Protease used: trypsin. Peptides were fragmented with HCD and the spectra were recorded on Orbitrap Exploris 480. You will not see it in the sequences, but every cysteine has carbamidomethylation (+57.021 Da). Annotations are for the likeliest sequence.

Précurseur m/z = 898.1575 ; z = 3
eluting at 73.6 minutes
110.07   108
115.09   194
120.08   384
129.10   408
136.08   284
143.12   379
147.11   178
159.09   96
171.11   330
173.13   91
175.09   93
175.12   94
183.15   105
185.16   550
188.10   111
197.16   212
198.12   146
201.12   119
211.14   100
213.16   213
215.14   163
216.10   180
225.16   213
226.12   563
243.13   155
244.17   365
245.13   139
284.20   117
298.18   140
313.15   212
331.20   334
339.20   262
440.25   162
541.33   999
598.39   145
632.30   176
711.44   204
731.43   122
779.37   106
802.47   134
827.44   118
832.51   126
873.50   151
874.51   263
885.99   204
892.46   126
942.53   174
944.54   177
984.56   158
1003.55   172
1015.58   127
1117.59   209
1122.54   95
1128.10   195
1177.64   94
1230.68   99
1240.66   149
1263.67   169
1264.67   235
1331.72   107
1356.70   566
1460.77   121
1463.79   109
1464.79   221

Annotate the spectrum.
120.08 immonium F, 129.10 y1-H2O, 136.08 immonium Y, 147.11 y1, 185.16 a2, 213.16 b2, 244.17 y2, 298.18 PIS internal, 313.15 PQS internal, 331.20 y3, 339.20 LPQ internal, 541.33 y5, 632.30 PQSYGV internal, 711.44 y7, 827.44 y22+++, 874.51 y8, 1003.55 y9, 1117.59 y10, 1128.10 y20++, 1230.68 y11, 1240.66 y22++, 1264.67 b23-H2O++, 1331.72 y12, 1460.77 y13

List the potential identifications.
- VLPQSYGVFIKETLNEYGIPISPK (confidence 99%)
Apparently also in the isolation window: AVIEGSPFITLVTVSADGTPHPIIAGK, 3+, precursor 897.50. Ions: 171.11 b2, 284.20 b3, 598.39 y6, 832.51 y8, 1263.67 y13, 1463.79 y15